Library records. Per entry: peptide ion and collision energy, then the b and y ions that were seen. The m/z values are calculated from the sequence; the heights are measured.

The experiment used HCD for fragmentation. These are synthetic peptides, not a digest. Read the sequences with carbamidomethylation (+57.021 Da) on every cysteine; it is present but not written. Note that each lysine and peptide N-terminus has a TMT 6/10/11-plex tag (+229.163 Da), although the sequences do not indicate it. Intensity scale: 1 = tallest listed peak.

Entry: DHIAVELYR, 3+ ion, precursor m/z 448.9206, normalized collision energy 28
mz 482.256 intens 1.000 b2
mz 333.692 intens 0.400 b4²⁺
mz 750.414 intens 0.340 y6
mz 298.174 intens 0.310 b3²⁺
mz 679.377 intens 0.280 y5
mz 580.309 intens 0.240 y4
mz 241.632 intens 0.190 b2²⁺
mz 451.266 intens 0.140 y3
mz 345.197 intens 0.090 b1
mz 175.119 intens 0.060 y1
mz 447.748 intens 0.060 b6²⁺
mz 338.182 intens 0.050 y2
mz 383.226 intens 0.050 b5²⁺
mz 666.377 intens 0.050 b4
mz 595.340 intens 0.040 b3
mz 340.192 intens 0.020 y5²⁺
mz 863.499 intens 0.010 y7

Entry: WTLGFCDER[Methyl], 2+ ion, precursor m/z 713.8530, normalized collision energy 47
mz 318.177 intens 1.000 y2
mz 189.135 intens 0.810 y1
mz 416.250 intens 0.320 b1
mz 517.297 intens 0.260 b2
mz 687.403 intens 0.190 b4
mz 630.381 intens 0.080 b3
mz 433.204 intens 0.030 y3
mz 593.235 intens 0.030 y4
mz 797.325 intens 0.030 y6
mz 910.409 intens 0.020 y7
mz 740.303 intens 0.010 y5
mz 834.471 intens 0.010 b5

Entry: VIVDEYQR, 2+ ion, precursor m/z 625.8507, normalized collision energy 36
mz 595.283 intens 1.000 y4
mz 656.418 intens 0.900 b4
mz 175.119 intens 0.660 y1
mz 329.239 intens 0.600 b1
mz 785.461 intens 0.590 b5
mz 922.463 intens 0.380 y7
mz 442.323 intens 0.360 b2
mz 466.241 intens 0.350 y3
mz 541.391 intens 0.210 b3
mz 809.379 intens 0.160 y6
mz 948.524 intens 0.160 b6
mz 1076.583 intens 0.110 b7
mz 710.310 intens 0.090 y5
mz 303.178 intens 0.040 y2

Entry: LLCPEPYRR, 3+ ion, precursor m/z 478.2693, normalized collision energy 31
mz 296.172 intens 1.000 y4²⁺
mz 616.369 intens 0.690 b3
mz 456.338 intens 0.440 b2
mz 591.336 intens 0.350 y4
mz 842.464 intens 0.340 b5
mz 175.119 intens 0.330 y1
mz 629.844 intens 0.180 b8²⁺
mz 343.254 intens 0.160 b1
mz 409.219 intens 0.130 y6²⁺
mz 545.777 intens 0.090 y8²⁺
mz 817.432 intens 0.070 y6
mz 489.235 intens 0.050 y7²⁺
mz 494.283 intens 0.030 y3
mz 331.220 intens 0.020 y2
mz 720.379 intens 0.020 y5
mz 1102.580 intens 0.010 b7

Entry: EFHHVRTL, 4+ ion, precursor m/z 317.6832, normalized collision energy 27
mz 359.213 intens 1.000 b1
mz 506.281 intens 0.410 b2
mz 643.340 intens 0.394 b3
mz 381.722 intens 0.377 y6²⁺
mz 389.251 intens 0.377 y3
mz 488.319 intens 0.377 y4
mz 625.378 intens 0.361 y5
mz 345.861 intens 0.344 b6³⁺
mz 313.193 intens 0.295 y5²⁺
mz 132.102 intens 0.131 y1
mz 260.805 intens 0.131 b4³⁺
mz 390.703 intens 0.115 b4²⁺
mz 322.174 intens 0.098 b3²⁺
mz 233.150 intens 0.082 y2
mz 303.840 intens 0.082 y7³⁺
mz 379.544 intens 0.082 b7³⁺
mz 455.256 intens 0.033 y7²⁺

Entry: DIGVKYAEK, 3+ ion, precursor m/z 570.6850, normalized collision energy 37
mz 345.197 intens 1.000 b1
mz 683.429 intens 1.000 y8²⁺
mz 376.276 intens 0.690 y1
mz 626.887 intens 0.630 y7²⁺
mz 739.419 intens 0.490 y4
mz 486.318 intens 0.480 b5²⁺
mz 576.355 intens 0.470 y3
mz 667.890 intens 0.400 b8²⁺
mz 603.368 intens 0.360 b7²⁺
mz 548.842 intens 0.340 y5²⁺
mz 458.281 intens 0.330 b2
mz 505.318 intens 0.330 y2
mz 567.850 intens 0.330 b6²⁺
mz 515.303 intens 0.260 b3
mz 614.371 intens 0.230 b4
mz 598.376 intens 0.120 y6²⁺

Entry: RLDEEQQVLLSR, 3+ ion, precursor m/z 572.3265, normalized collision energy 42
mz 307.695 intens 1.000 b3²⁺
mz 564.796 intens 0.660 b7²⁺
mz 488.319 intens 0.430 y4
mz 175.119 intens 0.380 y1
mz 500.767 intens 0.330 b6²⁺
mz 587.388 intens 0.300 y5
mz 436.737 intens 0.280 b5²⁺
mz 375.235 intens 0.220 y3
mz 551.299 intens 0.180 y9²⁺
mz 486.777 intens 0.170 y8²⁺
mz 715.446 intens 0.160 y6
mz 262.151 intens 0.150 y2
mz 372.216 intens 0.150 b4²⁺
mz 614.330 intens 0.150 b8²⁺
mz 193.639 intens 0.120 b1²⁺
mz 1101.590 intens 0.090 y9
mz 872.468 intens 0.080 b5
mz 670.872 intens 0.070 b9²⁺
mz 843.505 intens 0.070 y7
mz 1000.526 intens 0.070 b6
mz 972.547 intens 0.060 y8
mz 1128.585 intens 0.050 b7
mz 386.271 intens 0.040 b1
mz 727.414 intens 0.040 b10²⁺
mz 743.425 intens 0.040 b4
mz 250.181 intens 0.020 b2²⁺
mz 499.355 intens 0.010 b2
mz 1329.701 intens 0.010 y11

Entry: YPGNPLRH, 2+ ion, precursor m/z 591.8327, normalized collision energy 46
mz 661.351 intens 1.000 b4
mz 393.234 intens 0.800 b1
mz 156.077 intens 0.620 y1
mz 547.308 intens 0.360 b3
mz 636.358 intens 0.250 y5
mz 790.432 intens 0.210 y7
mz 522.315 intens 0.090 y4
mz 312.178 intens 0.050 y2
mz 490.286 intens 0.050 b2
mz 693.379 intens 0.040 y6
mz 758.403 intens 0.040 b5

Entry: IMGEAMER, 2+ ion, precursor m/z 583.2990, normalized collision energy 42
mz 660.359 intens 1.000 b4
mz 175.119 intens 0.920 y1
mz 731.396 intens 0.820 b5
mz 343.254 intens 0.450 b1
mz 506.239 intens 0.430 y4
mz 823.344 intens 0.410 y7
mz 474.295 intens 0.210 b2
mz 531.316 intens 0.200 b3
mz 862.436 intens 0.190 b6
mz 692.303 intens 0.160 y6
mz 991.479 intens 0.120 b7
mz 304.162 intens 0.070 y2

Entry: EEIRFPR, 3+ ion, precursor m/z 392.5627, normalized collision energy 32
mz 344.716 intens 1.000 y5²⁺
mz 488.255 intens 0.630 b2
mz 379.224 intens 0.260 b4²⁺
mz 359.213 intens 0.250 b1
mz 419.240 intens 0.240 y3
mz 272.172 intens 0.190 y2
mz 175.119 intens 0.150 y1
mz 452.758 intens 0.100 b5²⁺
mz 409.238 intens 0.090 y6²⁺
mz 601.339 intens 0.060 b3
mz 288.174 intens 0.030 y4²⁺
mz 210.124 intens 0.020 y3²⁺
mz 575.341 intens 0.010 y4

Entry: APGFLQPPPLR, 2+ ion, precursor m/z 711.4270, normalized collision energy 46
mz 602.350 intens 1.000 b4
mz 301.207 intens 0.910 b1
mz 579.361 intens 0.870 y5
mz 175.119 intens 0.660 y1
mz 715.434 intens 0.390 b5
mz 1121.647 intens 0.390 y10
mz 482.309 intens 0.340 y4
mz 843.493 intens 0.270 b6
mz 455.282 intens 0.250 b3
mz 385.256 intens 0.140 y3
mz 820.504 intens 0.070 y7
mz 1024.594 intens 0.060 y9
mz 1247.735 intens 0.060 b10
mz 707.420 intens 0.040 y6

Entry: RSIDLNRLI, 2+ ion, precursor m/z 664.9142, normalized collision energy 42
mz 628.414 intens 1.000 y5
mz 701.414 intens 0.880 b4
mz 351.211 intens 0.630 b4²⁺
mz 542.825 intens 0.420 b7²⁺
mz 515.330 intens 0.340 y4
mz 943.557 intens 0.330 y8
mz 386.271 intens 0.320 b1
mz 928.541 intens 0.300 b6
mz 464.774 intens 0.210 b6²⁺
mz 856.525 intens 0.160 y7
mz 245.186 intens 0.140 y2
mz 599.367 intens 0.140 b8²⁺
mz 743.441 intens 0.120 y6
mz 132.102 intens 0.110 y1
mz 814.498 intens 0.100 b5
mz 473.303 intens 0.070 b2